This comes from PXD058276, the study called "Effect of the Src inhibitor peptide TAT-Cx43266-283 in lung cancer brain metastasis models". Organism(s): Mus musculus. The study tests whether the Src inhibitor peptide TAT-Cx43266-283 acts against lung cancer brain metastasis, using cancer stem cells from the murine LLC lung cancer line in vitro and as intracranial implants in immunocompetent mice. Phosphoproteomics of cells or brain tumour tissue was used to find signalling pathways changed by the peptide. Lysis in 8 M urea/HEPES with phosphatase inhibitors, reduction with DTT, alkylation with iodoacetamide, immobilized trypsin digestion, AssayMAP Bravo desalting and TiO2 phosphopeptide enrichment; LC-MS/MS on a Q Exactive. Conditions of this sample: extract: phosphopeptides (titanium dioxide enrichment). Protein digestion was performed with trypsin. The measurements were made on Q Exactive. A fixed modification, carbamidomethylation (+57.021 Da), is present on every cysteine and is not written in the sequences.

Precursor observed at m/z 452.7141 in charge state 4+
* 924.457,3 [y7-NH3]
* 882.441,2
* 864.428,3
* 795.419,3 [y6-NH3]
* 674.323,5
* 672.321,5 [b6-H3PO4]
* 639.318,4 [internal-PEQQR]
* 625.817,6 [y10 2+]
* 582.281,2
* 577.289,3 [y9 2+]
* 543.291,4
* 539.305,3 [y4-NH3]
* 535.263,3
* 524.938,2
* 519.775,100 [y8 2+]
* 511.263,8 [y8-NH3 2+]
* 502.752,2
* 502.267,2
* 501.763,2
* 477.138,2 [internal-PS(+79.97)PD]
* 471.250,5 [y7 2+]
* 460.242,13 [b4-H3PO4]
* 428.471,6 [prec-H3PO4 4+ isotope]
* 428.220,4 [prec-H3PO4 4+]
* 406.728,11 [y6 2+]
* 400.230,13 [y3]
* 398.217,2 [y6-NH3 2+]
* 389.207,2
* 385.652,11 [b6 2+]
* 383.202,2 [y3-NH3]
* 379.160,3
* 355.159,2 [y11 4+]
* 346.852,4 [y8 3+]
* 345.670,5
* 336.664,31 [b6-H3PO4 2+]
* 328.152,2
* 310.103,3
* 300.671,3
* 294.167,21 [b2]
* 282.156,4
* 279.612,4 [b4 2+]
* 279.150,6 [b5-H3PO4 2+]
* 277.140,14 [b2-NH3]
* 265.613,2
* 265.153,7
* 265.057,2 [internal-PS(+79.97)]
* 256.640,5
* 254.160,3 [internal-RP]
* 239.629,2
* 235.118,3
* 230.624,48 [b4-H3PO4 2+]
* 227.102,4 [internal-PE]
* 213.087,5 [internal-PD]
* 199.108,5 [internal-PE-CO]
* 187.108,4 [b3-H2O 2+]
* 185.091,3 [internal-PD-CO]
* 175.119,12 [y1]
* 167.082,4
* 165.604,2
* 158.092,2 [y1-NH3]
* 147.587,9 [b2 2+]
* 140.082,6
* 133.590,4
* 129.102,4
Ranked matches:
1. HRPS(+79.97)PDPEQQRPQR 99%
Protein match: Transcription factor ETV6 (Etv6, P97360)
Taxon: Mus musculus
Measured neutral mass: 1806.827 Da